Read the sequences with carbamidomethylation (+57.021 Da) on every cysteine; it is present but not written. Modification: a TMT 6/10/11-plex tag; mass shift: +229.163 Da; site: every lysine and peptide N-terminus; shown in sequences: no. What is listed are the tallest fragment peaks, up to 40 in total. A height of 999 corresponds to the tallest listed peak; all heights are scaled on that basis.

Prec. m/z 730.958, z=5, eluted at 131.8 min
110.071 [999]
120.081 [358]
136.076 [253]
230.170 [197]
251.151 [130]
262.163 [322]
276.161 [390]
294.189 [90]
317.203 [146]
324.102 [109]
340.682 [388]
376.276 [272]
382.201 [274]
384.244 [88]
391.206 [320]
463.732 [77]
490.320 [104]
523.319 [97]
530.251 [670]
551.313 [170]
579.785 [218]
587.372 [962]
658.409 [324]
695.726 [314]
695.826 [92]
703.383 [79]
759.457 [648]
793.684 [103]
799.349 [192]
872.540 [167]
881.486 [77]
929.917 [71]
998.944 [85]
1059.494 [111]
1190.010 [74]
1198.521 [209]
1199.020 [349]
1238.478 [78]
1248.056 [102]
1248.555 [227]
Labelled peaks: y1 +K = 376.28, y2 +N = 490.32, y3 +P = 587.37, y3^2 = 294.19, y4 +A = 658.41, y5 +T = 759.46, y6 +I = 872.54, b1 +S = 317.20, b3 +PH = 551.31, b3^2 = 276.16, b4^2 +E = 340.68, b5^2 +T = 391.21, b7 +YD = 1059.49, b7^2 = 530.25, b8^2 +V = 579.79, b13^2 = 929.92, b18^2 = 1198.52, b18^3 = 799.35, b19^2 +V = 1248.06, b5-H2O^2 = 382.20, b6-H2O^2 = 463.73, a3 = 523.32, int HL = 251.15, int YC = 324.10, imm H = 110.07, imm F = 120.08, imm Y = 136.08, intact tag = 230.17, b18^2+i = 1199.02, b19^2+i = 1248.56
Best candidate: SPHETYDVYCYVDHLDGDVFHITAPNK
Estimated confidence: 0.99
Alternatives: none close
Modifications: only the fixed ones | Calculated monoisotopic mass: 3649.7553 Da | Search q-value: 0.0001 | Source protein: Versican core protein (VCAN, A0ABI7Z9G7) | Measured neutral mass: 3649.754 Da

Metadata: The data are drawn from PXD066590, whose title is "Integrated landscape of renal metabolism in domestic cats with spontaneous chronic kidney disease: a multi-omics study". The sample originates from Felis catus. Enzyme: trypsin. Instrument | Orbitrap Fusion Lumos.